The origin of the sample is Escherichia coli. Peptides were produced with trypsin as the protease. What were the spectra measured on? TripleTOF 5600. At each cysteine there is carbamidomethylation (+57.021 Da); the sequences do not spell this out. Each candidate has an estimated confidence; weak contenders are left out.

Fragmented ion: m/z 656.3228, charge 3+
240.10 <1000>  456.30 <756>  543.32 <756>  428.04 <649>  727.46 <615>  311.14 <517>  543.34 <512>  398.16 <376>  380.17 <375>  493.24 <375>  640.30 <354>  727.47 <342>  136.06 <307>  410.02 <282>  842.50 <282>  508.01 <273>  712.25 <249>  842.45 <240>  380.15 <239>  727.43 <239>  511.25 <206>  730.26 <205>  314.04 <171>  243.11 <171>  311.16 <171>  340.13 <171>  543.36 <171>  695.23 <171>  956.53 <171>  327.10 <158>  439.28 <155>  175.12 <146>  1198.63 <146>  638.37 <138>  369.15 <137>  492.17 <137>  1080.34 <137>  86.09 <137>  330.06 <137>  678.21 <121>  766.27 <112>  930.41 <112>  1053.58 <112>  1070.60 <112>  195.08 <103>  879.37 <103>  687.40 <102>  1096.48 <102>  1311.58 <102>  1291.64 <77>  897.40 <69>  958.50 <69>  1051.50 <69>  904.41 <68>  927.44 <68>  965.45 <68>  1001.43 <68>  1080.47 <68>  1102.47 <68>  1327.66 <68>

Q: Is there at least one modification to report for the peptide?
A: Yes, the peptide carries cyclisation to pyroglutamate on the N-terminus.

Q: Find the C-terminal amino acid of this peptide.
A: R, arginine.

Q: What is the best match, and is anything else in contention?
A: (pyro)-QQASLEEQNNDALSPAIR
Probability correct: 99%
Other candidates: -

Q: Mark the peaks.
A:
ion	m/z
imm. L/I	86.09
y1	175.12
b2	240.10
b3	311.14
b4-H2O	380.15
b4	398.16
y4	456.30
b5-H2O	493.24
b5	511.25
y5	543.32
b6	640.30
y7	727.46
b8-H2O	879.37
b8	897.40
y9	956.53
y11	1198.63
y12	1327.66

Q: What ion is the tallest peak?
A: The peak at m/z 240.10 is the ion b2, which here means the first 2 residues (QQ), charge 1+.

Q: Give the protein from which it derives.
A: Dihydrolipoyllysine-residue succinyltransferase component of 2-oxoglutarate dehydrogenase complex (sucB, P0AFG7), residues 102 to 119.

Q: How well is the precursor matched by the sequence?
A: Error +3.7 ppm vs. calculated m/z 656.3203.